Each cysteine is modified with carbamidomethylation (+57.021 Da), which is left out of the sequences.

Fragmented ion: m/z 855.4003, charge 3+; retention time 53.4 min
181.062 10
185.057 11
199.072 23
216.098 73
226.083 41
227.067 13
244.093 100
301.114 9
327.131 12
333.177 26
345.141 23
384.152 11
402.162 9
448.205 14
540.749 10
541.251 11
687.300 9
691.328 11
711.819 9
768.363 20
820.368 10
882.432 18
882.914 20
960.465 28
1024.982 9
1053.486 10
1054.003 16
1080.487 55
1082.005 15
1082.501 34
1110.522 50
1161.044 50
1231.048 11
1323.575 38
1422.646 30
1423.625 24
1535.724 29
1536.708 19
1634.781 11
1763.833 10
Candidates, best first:
  NETGGGEGVEVLVNEPYEKDDGEK (0.99)
Modified residues: none; Molecular formula: C107H166N28O45; Theoretical neutral mass: 2563.1562 Da; Precursor error: +8.9 ppm; Intensity explained: 85%; Cleavages seen: 16 of 23; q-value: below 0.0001; Protein: Phosphatidylinositol transfer protein alpha isoform (Pitpna, P53810); Position in protein: 32-55; Organism: Mus musculus; Observed mass: 2563.179 Da
Explained peaks:
b2 244.093
a2 216.098
y9 1080.487
y22++ 1161.044
y21++ 1110.522
b2-H2O 226.083
y11 1323.575
y20++ 13C 1082.501
y12 1422.646
y13 1535.724
y17++ 960.465
y3 333.177
b3 345.141
y13++ 768.363
y15++ 882.432
y20++ 1082.005
y4 448.205
b2-NH3 227.067
b3-H2O 327.131
b4-H2O 384.152
y14 1634.781
y9++ 13C 541.251
y6 691.328
y9++ 540.749
y7 820.368
y19++ 1053.486
y15 1763.833
internal GGGE 301.114
b4 402.162
y18++ 1024.982
y12++ 711.819

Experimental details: The origin of the sample is Mus musculus. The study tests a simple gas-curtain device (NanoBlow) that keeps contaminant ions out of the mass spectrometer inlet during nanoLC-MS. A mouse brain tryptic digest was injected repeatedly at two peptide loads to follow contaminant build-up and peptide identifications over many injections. Conditions of this sample: material: brain tryptic digest; dose: 100 ng peptide injected. The digestion used trypsin. Instrument and fragmentation method: Q Exactive, HCD.